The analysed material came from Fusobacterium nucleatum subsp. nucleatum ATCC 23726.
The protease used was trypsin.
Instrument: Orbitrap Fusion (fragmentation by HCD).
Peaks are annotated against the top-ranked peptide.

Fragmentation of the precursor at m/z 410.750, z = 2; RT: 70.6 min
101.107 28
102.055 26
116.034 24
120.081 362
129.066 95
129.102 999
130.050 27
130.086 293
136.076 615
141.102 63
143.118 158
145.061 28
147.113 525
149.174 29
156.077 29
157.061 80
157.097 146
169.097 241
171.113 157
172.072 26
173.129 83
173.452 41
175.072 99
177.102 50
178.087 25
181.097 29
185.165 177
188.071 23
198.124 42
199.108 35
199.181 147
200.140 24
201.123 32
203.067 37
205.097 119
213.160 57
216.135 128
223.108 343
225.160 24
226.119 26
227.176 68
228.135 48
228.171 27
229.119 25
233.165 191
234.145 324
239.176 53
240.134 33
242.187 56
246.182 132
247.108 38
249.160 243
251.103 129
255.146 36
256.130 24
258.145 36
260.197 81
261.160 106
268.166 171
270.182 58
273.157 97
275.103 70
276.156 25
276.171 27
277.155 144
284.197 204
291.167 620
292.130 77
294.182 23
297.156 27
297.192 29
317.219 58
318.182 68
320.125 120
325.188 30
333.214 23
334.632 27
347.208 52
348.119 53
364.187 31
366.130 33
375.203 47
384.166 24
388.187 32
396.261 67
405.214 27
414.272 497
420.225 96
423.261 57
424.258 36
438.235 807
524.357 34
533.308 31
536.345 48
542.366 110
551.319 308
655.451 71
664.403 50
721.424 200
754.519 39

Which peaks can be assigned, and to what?
| m/z | ion |
|---|---|
| 101.107 | immonium K |
| 120.081 | immonium F |
| 129.102 | a_2 |
| 130.086 | y_1-17 |
| 143.118 | int GI-28 |
| 145.061 | int GS |
| 147.113 | y_1 |
| 157.097 | b_2 |
| 171.113 | int GI |
| 177.102 | int FG-28 |
| 199.181 | int II-28 |
| 205.097 | int FG |
| 216.135 | y_2-18 |
| 227.176 | int II |
| 233.165 | int IF-28 |
| 234.145 | y_2 |
| 242.187 | a_3 |
| 261.160 | int IF |
| 270.182 | b_3 |
| 273.157 | y_3-18 |
| 284.197 | int GII |
| 291.167 | y_3 |
| 292.130 | int FGS |
| 318.182 | int IFG |
| 405.214 | int IFGS |
| 420.225 | y_4-18 |
| 438.235 | y_4 |
| 533.308 | y_5-18 |
| 551.319 | y_5 |
| 664.403 | y_6 |
| 721.424 | y_7 |

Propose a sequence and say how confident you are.
VGIIFGSK
Match confidence: 0.99

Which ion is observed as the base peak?
The m/z 129.102 peak is a_2, meaning the first 2 residues (VG), charge 1+, minus CO.

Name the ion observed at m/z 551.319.
m/z 551.319 is assigned as y_5, that is, the last 5 residues (IFGSK), charge 1+.